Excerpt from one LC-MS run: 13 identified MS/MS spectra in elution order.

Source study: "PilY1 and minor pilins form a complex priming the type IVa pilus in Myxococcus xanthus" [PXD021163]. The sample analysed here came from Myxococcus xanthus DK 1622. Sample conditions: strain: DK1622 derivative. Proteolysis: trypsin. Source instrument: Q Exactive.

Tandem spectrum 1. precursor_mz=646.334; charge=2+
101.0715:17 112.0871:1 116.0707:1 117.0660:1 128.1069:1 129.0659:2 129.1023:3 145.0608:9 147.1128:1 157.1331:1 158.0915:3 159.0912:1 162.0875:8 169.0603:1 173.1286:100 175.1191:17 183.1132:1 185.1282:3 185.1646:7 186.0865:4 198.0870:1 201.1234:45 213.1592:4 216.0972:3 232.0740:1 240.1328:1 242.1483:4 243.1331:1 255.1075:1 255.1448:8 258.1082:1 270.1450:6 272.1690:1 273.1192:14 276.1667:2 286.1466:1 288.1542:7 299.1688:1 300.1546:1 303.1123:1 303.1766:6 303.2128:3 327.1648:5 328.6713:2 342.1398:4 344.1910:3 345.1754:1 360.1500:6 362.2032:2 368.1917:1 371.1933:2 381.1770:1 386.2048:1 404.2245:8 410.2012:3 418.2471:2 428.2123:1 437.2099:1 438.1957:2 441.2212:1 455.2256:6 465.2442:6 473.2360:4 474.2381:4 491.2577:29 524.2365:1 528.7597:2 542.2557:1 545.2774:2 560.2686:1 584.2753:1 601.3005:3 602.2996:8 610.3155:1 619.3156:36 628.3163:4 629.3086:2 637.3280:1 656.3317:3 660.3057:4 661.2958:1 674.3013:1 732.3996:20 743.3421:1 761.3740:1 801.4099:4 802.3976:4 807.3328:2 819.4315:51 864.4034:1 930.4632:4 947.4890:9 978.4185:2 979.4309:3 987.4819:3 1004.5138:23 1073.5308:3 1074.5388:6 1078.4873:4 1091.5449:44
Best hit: SLSGQSLQSTQR
Certainty: 99%
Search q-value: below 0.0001
Observed mass: 1290.653 Da
Peak identities: a2 173.13, y7 819.43, b2 201.12, y10 1091.54, y5 619.32, y4 491.26, y9 1004.51, y6 732.40, y1 175.12, imm. Q 101.07, internal SGQ 273.12, y8 947.49, internal SG 145.06, y3 404.22, b3 288.15, y2 303.18, y8-18^2 465.24, b5-18 455.23, internal SGQS 360.15, b3-18 270.15, b4-18 327.16, internal LQ 242.15, b5 473.24, y8-17 930.46, b8 801.41, internal GQ 186.09, y7-17 802.40, y1-17 158.09, y5-18 601.30, y10-18 1073.53, y9-17 987.48, internal QS 216.10, internal QS-18 198.09, internal LSGQ 386.20, internal SGQ-18 255.11, b6-18 542.26, imm. R-17 112.09, b6 560.27, parent-18^2 637.33, internal SG-28 117.07, b4 345.18, b2-18 183.11

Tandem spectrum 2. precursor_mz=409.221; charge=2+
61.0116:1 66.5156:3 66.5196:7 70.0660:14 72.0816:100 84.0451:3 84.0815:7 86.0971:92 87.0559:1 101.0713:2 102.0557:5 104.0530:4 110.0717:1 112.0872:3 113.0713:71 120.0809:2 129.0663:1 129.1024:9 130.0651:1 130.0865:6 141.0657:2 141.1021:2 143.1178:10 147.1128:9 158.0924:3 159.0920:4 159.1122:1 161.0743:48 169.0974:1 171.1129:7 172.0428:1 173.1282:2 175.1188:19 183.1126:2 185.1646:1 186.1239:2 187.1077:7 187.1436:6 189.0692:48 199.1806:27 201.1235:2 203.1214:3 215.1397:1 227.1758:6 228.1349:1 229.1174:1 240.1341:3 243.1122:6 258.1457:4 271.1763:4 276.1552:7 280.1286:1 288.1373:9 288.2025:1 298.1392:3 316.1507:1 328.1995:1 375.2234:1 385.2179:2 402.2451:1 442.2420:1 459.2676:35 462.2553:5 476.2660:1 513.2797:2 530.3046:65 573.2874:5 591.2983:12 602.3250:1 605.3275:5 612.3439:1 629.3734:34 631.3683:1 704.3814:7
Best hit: GMVAGNLR
Certainty: 99%
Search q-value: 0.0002
Observed mass: 816.427 Da
Peak identities: imm. V 72.08, imm. L/I 86.10, y5 530.30, b2 189.07, a2 161.07, y4 459.27, y6 629.37, y1 175.12, internal VA-28 143.12, b3 288.14, internal VA 171.11, imm. M 104.05, y2-17 271.18, y1-17 158.09, imm. R-17 112.09, internal AG-28 101.07, y5-17 513.28, y3-17 385.22, y4-17 442.24, y2 288.20, y3 402.25, internal NL 228.13, internal AG 129.07, imm. N 87.06, y6-17 612.34
Looks chimeric with: LLESVEK, charge 2, m/z 409.24; its peaks: y1 147.11, b2 227.18, y2 276.16, y3 375.22, y4 462.26, y5 591.30, y6 704.38

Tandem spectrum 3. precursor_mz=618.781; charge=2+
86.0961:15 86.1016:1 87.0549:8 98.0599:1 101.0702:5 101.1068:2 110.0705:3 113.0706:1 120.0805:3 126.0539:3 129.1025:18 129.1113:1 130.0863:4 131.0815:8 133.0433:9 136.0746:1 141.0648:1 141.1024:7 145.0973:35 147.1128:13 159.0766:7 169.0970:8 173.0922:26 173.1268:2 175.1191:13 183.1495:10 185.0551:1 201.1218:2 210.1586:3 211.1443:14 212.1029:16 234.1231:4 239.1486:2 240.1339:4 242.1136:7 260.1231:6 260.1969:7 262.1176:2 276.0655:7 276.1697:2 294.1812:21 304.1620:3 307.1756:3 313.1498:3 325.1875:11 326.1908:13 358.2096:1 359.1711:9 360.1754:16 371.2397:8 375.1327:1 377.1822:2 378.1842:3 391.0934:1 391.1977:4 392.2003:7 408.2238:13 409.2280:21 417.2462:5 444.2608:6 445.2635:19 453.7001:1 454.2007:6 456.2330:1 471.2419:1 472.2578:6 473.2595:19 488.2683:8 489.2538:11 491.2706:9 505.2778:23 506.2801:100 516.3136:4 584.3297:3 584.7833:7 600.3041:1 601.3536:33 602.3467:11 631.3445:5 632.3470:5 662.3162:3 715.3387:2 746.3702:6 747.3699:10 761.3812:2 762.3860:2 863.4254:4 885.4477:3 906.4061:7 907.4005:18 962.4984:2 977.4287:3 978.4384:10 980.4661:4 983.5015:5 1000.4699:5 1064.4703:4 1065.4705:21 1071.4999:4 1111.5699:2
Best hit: TASAC[Carbamidomethyl]DDVLER
Certainty: 99%
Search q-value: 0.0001
Observed mass: 1235.547 Da
Peak identities: a2 145.10, b2 173.09, imm. L/I 86.10, y1 175.12, imm. C(cam) 133.04, b3-18 242.11, y7 906.41, b3 260.12, y6 746.37, y3 417.25, y5 631.34, y4 516.31, y9 1064.47, y2 304.16, y8 977.43, b4-18 313.15, y7^2 453.70

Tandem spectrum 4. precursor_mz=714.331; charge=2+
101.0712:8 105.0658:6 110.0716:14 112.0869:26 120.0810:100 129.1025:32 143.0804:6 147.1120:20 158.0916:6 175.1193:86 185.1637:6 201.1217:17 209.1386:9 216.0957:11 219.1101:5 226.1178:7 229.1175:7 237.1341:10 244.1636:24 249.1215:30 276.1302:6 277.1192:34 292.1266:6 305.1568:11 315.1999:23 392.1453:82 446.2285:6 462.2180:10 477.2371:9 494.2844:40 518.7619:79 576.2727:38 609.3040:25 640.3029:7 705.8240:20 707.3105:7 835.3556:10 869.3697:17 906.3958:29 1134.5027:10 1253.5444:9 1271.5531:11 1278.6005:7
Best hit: FEDLAQDDYRR
Certainty: 99%
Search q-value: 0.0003
Observed mass: 1426.647 Da
Peak identities: imm. F 120.08, y1 175.12, b3 392.15, y8^2 518.76, y3 494.28, b5 576.27, b2 277.12, a2 249.12, imm. R-17 112.09, parent-17^2 705.82, internal DL-28 201.12, y7^2 462.22, b10 1253.54, imm. Q 101.07, internal DL 229.12, y5-17 707.31, y1-17 158.09

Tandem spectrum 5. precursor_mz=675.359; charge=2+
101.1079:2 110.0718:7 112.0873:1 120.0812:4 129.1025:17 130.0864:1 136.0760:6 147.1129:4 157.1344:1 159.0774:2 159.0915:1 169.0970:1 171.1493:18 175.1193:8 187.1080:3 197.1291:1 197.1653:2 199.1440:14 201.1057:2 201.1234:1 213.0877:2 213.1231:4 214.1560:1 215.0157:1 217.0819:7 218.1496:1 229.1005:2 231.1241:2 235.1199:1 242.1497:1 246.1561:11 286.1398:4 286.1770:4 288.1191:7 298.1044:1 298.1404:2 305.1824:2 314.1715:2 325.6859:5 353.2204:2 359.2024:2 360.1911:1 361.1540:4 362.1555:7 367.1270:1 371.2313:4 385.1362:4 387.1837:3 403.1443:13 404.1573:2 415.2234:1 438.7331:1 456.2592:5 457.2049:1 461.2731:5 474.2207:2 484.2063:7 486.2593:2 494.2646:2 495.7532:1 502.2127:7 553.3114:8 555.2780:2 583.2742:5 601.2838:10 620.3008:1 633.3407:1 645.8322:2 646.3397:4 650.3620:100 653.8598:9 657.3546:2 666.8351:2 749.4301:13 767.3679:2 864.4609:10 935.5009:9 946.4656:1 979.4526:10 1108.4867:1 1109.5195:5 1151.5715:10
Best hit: VVSEADVPPPPSR
Certainty: 99%
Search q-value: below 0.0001
Observed mass: 1348.703 Da
Peak identities: y6 650.36, a2 171.15, b2 199.14, y7 749.43, internal SEAD 403.14, y8 864.46, b6 601.28, y11 1151.57, y9 935.50, y5 553.31, y1 175.12, internal SE 217.08, internal SEA 288.12, y4 456.26, y6^2 325.69, b6-18 583.27, internal ADV 286.14, b3 286.18, internal VS 187.11, parent-17^2 666.84, y3 359.20, b5 486.26, internal VS-18 169.10, y6-17 633.34, b4 415.22, internal VP 197.13, imm. R-17 112.09

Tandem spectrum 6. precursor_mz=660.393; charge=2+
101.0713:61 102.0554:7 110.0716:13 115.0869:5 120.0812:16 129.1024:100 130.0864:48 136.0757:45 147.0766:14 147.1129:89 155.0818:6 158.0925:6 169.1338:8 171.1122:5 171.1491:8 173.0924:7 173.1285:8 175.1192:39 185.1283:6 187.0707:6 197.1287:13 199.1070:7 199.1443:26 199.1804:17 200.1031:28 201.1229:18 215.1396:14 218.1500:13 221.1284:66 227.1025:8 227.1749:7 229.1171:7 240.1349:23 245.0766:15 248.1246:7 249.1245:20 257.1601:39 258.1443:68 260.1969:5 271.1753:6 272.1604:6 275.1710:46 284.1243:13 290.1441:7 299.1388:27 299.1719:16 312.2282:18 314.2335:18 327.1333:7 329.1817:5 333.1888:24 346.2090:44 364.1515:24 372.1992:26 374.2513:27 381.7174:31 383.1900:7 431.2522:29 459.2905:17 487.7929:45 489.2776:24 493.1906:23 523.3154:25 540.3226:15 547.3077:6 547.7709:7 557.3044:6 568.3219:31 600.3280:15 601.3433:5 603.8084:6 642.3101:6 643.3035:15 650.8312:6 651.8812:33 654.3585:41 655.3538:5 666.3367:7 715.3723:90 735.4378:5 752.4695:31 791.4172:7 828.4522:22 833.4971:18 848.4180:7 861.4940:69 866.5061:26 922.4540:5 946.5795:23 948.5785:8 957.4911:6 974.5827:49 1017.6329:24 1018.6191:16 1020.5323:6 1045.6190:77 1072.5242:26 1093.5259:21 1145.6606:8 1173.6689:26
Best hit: GTGRPVPPVLAQK
Certainty: 99%
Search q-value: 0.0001
Observed mass: 1318.771 Da
Peak identities: y1-18 129.10, y1 147.11, b11 1045.62, b9 861.49, y2-17 258.14, imm. Q 101.07, b10 974.58, y1-17 130.09, y2 275.17, b10^2 487.79, y3 346.21, y2-18 257.16, parent-17^2 651.88, y7 752.47, b6 568.32, b8^2 381.72, b9^2 431.25, b12 1173.67, b4 372.20, b11^2 523.32, b7^2 333.19, a10 946.58, a9 833.50, y4 459.29, a6 540.32, y9 948.58, y3-17 329.18, y7-17 735.44

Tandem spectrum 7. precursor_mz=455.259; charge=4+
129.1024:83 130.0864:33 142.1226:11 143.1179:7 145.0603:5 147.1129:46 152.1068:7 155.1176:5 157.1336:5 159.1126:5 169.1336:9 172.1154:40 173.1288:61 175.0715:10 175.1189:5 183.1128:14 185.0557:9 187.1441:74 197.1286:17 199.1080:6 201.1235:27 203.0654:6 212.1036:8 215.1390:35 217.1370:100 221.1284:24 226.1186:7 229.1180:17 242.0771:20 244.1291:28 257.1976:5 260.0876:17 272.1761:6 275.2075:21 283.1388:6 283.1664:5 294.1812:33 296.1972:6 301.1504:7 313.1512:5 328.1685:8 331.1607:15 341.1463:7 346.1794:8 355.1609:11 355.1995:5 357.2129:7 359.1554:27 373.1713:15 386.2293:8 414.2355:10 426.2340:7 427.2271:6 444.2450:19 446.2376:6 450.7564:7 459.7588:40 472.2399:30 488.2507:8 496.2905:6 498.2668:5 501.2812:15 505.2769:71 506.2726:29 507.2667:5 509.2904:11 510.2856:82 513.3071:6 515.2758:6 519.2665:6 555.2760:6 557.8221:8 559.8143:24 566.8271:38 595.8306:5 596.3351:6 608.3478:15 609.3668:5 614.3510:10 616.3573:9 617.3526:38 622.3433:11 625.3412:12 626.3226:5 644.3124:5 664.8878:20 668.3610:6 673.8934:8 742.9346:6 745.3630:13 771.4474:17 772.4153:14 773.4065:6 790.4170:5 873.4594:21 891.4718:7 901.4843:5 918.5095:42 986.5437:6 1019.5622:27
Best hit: LDSGVLTLTFNRPEKK
Certainty: 99%
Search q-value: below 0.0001
Observed mass: 1817.007 Da
Peak identities: y1-18 129.10, y8^2 510.29, y1 147.11, y7 918.51, y7^2 459.76, y10^2 617.35, y9^2 566.83, y1-17 130.09, b5 472.24, internal SGV 244.13, a2 201.12, internal DSGV 359.16, y8 1019.56, y2 275.21, y11-18^2 664.89, internal DSG-18 242.08, a5 444.25, b2 229.12, internal DSG 260.09, y6 771.45, b4 373.17, y8-18^2 501.28, y10-18^2 608.35, b14^2 772.42, b4-18 355.16, y9-18^2 557.82, y6^2 386.23, y11^2 673.89, internal SGVL 357.21, internal SGV-18 226.12, parent-18^4 450.76, y13-18^2 742.93, b7-18 668.36, internal TFNR 519.27, internal FNRP 515.28, y2-18 257.20, y7-17 901.48, internal PEK 355.20

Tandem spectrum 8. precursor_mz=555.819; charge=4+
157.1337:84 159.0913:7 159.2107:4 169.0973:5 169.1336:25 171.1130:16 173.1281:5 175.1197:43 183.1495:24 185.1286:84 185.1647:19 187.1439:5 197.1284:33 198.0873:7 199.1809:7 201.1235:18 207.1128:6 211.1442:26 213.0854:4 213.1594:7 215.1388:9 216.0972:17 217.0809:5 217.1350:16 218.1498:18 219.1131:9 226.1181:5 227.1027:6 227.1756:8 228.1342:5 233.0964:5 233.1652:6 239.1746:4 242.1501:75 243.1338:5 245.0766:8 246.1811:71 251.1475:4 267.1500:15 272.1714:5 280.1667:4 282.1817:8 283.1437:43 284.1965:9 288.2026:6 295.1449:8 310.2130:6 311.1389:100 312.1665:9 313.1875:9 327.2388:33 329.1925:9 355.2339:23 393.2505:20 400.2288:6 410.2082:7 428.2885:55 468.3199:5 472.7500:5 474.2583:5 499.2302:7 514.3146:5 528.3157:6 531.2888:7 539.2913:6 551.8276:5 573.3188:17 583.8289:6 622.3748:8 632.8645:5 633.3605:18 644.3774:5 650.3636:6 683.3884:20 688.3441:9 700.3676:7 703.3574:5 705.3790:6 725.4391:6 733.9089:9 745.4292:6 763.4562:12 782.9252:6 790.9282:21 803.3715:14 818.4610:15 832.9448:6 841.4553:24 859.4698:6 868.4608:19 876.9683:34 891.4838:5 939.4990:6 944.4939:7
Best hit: LAGLIATNTTVARPFEHPLAK
Certainty: 99%
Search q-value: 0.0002
Observed mass: 2219.247 Da
Peak identities: b2 185.13, a2 157.13, b3 242.15, y4 428.29, y16^2 876.97, a4 327.24, y7 841.46, b4 355.23, y14^2 790.93, y12^2 683.39, y16-17^2 868.46, b13-17^2 633.36, y2 218.15, y2-17 201.12, y13^2 733.91, internal GLI 284.20, internal PLA 282.18, y15-17^2 832.94, y9-17^2 539.29, b10-17 939.50, y11^2 632.86, b5 468.32

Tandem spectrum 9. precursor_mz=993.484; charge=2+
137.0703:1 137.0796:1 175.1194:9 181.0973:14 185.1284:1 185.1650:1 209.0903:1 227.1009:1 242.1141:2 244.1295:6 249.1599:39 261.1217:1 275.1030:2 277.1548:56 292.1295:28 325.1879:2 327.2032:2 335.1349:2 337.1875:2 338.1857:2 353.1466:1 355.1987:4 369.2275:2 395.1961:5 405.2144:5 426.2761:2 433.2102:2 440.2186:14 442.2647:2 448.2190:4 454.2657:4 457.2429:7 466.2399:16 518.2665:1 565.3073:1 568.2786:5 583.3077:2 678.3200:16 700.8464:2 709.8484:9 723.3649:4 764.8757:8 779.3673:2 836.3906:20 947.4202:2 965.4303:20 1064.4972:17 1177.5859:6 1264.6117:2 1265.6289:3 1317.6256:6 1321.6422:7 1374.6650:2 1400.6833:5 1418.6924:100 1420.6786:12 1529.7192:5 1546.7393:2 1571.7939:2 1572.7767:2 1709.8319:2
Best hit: YLYQPGSLVEGTPDQYR
Certainty: 99%
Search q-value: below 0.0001
Observed mass: 1984.953 Da
Peak identities: y13 1418.69, b2 277.15, a2 249.16, internal YQ 292.13, y7 836.39, y8 965.43, y9 1064.50, y5 678.32, y3 466.24, b3 440.22, y13^2 709.85, y1 175.12, y14-18^2 764.88, y12 1321.64, y10 1177.59, b4 568.28, y13-18 1400.68, internal LYQ 405.21, y14-17 1529.72, internal PGSL 355.20, internal PGSLV 454.27, internal PGS 242.11, internal PGSLVE 583.31, y6 779.37, y15 1709.83, y8-18 947.42, y11 1264.61, y14 1546.74, y2 338.19, y13-18^2 700.85

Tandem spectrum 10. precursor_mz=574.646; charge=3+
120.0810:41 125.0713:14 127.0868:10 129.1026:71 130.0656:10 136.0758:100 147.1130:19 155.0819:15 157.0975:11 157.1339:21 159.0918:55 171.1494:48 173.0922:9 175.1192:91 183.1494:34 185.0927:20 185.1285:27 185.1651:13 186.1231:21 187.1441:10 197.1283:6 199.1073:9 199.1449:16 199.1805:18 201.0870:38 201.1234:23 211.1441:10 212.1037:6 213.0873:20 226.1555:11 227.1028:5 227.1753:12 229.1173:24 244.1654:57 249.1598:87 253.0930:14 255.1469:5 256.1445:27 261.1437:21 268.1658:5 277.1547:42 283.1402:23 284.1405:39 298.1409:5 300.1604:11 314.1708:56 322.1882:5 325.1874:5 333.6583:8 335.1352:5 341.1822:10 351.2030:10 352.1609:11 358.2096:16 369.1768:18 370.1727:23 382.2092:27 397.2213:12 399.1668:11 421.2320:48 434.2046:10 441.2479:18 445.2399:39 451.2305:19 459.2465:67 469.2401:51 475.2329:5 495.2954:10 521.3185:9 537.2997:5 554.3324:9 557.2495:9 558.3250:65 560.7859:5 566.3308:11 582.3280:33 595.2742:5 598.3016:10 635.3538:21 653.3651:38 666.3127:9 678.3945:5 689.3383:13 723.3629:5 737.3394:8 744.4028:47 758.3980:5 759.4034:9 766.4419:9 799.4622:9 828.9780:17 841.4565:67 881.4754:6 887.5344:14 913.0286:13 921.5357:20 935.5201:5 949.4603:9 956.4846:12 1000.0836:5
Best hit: SPGGAVIAIDPWLSNPK
Certainty: 99%
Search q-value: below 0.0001
Observed mass: 1720.916 Da
Peak identities: y1-18 129.10, y7 841.46, y5 558.33, y2 244.17, imm. W 159.09, b6 469.24, y7^2 421.23, y6 744.40, y4 445.24, b8 653.37, b7 582.33, internal PGGAV 382.21, internal PGGA 283.14, b5 370.17, b8-18 635.35, b2 185.09, b6-18 451.23, y1 147.11, a6 441.25, y3 358.21, y8 956.48, internal PWL 397.22, a2 157.10, y2-18 226.16, internal DPW 399.17, b5-18 352.16, internal PGGAVI 495.30, internal PWLSN 598.30, y3-17 341.18, a7 554.33, b9 766.44, internal PGG 212.10, b10 881.48

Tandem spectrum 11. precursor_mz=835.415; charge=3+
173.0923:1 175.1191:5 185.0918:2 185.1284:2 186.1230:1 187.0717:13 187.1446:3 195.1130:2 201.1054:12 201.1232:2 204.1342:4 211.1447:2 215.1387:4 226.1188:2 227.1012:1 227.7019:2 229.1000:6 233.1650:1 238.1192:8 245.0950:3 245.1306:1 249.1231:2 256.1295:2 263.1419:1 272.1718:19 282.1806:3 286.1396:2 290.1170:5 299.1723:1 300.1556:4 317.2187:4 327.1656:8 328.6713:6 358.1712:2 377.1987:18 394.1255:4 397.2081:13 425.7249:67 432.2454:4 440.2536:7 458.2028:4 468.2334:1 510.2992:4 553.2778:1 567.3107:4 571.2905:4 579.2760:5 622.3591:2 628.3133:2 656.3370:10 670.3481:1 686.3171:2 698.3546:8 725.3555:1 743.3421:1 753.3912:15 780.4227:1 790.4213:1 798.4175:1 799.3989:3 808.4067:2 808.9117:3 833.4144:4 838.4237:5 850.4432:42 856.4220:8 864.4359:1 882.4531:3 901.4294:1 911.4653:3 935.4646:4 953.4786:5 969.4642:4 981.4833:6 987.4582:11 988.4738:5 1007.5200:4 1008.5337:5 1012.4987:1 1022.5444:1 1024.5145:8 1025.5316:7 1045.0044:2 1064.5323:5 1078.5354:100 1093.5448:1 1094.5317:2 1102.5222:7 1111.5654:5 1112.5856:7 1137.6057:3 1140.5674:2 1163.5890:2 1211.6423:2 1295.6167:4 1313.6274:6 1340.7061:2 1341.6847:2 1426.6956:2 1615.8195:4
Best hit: SAMPALDLGMPSAAIPMPPPSAEPR
Certainty: 99%
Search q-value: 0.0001
Observed mass: 2503.223 Da
Peak identities: y10 1078.54, y8^2 425.72, y8 850.44, y2 272.17, y7^2 377.20, y7 753.39, internal PALD 397.21, internal MP-28 201.11, b10 987.46, y6 656.34, internal PSA-18 238.12, internal PSAA 327.17, b9 856.42, internal PSAAI 440.25, internal MP 229.10, y6^2 328.67, b14 1313.63, y9 981.48, y1 175.12, internal PPPSAE 579.28, b3 290.12, y8-17 833.41, b6 571.29, internal PALDLG 567.31, internal ALD 300.16, b5 458.20, b14-18 1295.62, internal PAL 282.18, b8 799.40, internal PS 185.09, internal PP 195.11, internal IP 211.14, internal PSA 256.13, internal DLG 286.14, internal AL 185.13, b7 686.32, b15 1426.70, internal EP 227.10, b6-18 553.28

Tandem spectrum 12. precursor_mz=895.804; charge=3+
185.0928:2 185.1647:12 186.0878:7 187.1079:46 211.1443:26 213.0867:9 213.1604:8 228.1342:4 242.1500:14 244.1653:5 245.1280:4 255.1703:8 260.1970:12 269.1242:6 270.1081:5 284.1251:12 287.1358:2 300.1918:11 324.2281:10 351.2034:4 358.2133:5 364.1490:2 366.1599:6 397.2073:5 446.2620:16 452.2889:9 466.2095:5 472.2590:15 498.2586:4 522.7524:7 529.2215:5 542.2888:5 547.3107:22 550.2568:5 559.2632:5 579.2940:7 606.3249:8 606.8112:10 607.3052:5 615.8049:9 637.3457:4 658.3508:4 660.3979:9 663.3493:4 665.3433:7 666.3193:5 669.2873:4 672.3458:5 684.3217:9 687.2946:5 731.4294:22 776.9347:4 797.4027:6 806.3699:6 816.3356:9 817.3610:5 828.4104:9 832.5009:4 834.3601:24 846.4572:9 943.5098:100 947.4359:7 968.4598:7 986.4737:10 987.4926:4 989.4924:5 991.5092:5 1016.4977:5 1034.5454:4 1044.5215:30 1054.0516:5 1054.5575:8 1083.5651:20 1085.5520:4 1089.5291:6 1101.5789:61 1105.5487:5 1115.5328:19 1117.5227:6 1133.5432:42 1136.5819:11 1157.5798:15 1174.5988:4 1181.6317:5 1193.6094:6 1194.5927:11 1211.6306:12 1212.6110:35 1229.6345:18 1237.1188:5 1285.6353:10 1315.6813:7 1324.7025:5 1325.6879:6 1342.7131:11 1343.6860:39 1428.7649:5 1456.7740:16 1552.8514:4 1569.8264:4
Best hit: SVIPMHYGTFPLLQGTPDALTGELK
Certainty: 99%
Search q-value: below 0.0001
Observed mass: 2684.390 Da
Peak identities: y9 943.51, y11 1101.58, b2 187.11, b10 1133.54, b12 1343.69, internal IP 211.14, y7 731.43, y5 547.31, y11-18 1083.57, b10-18 1115.53, y12 1229.63, y4 446.26, b13 1456.77, y9^2 472.26, internal LQ 242.15, y2 260.20, internal PDA 284.13, y12-18 1211.63, internal VI-28 185.16, y21-17^2 1136.58, b3 300.19, y13 1342.71, internal PLL 324.23, y12-17^2 606.81, b9 986.47, b11^2 615.80, y6 660.40, y8 846.46, b7 828.41, internal PLLQ 452.29, internal PD 213.09, internal VI 213.16, y12-18^2 606.32, a12 1315.68, b9-18 968.46, internal QG 186.09, b6 665.34, internal PMH 366.16, internal QGT-18 269.12, b12-18 1325.69, y22^2 1193.61, internal PDAL 397.21, a10 1105.55, y11-18^2 542.29, b12^2 672.35, internal PMHYGT 687.29, internal FPL 358.21, a13 1428.76, y13-18 1324.70, internal PMHY 529.22, a6 637.35, y15^2 776.93, internal FP 245.13, internal PDALT 498.26, y15 1552.85, internal PD-28 185.09, internal QGT 287.14

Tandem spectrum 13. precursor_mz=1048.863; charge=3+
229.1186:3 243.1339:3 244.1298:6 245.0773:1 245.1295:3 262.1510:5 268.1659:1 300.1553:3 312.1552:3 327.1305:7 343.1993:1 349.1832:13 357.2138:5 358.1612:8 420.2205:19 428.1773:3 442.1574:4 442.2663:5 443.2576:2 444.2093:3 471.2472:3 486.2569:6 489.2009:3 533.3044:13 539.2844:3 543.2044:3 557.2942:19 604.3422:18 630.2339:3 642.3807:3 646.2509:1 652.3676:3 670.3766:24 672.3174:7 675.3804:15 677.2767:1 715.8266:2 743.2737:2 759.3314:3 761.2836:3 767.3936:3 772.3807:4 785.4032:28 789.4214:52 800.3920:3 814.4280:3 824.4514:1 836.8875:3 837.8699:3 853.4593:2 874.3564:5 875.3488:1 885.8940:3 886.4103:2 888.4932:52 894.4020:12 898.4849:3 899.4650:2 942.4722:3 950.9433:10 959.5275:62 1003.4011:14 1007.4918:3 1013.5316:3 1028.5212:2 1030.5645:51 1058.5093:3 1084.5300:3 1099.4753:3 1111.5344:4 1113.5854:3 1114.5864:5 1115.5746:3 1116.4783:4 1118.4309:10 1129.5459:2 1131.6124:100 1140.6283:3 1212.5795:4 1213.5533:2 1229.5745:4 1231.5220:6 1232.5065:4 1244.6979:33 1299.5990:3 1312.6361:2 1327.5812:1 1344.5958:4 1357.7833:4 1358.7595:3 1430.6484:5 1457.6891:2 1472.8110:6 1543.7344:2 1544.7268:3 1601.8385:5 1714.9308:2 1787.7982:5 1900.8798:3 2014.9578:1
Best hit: IDKEAIDPNDTSMLEDLITAAVNAALASSR
Certainty: 99%
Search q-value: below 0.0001
Observed mass: 3143.567 Da
Peak identities: y12 1131.61, y10 959.53, y8 789.42, y9 888.49, y11 1030.56, y13 1244.70, b7 785.40, b6 670.38, y4 420.22, b5 557.29, y6 604.34, y7 675.38, y5 533.30, y3 349.18, b16^2 894.40, b17^2 950.94, internal LED 358.16, internal DPN 327.13, y15 1472.81, internal DK 244.13, b4 486.26, y16 1601.84, b13 1430.65, y12-17 1114.59, internal KEAI 442.27, y2 262.15, b3 357.21, b16 1787.80, y14 1357.78, internal DPND 442.16, b11 1212.58, b10 1111.53, internal ML 245.13, internal PNDT 428.18, b18^2 1007.49, b14 M+1 1544.73, b17 1900.88, b15^2 836.89, b16-17^2 885.89, internal AID 300.16, internal DKEA 444.21, b5-18 539.28, internal LE 243.13, b20-18^2 1084.53, b7-18 767.39, a6 642.38, b12 1299.60, internal MLED 489.20, y11-17 1013.53, b6-18 652.37, b2 229.12, internal LEDL 471.25, b13^2 715.83, b14 1543.73, y17 1714.93, internal TAAV 343.20, internal ED 245.08, internal PNDTSM 646.25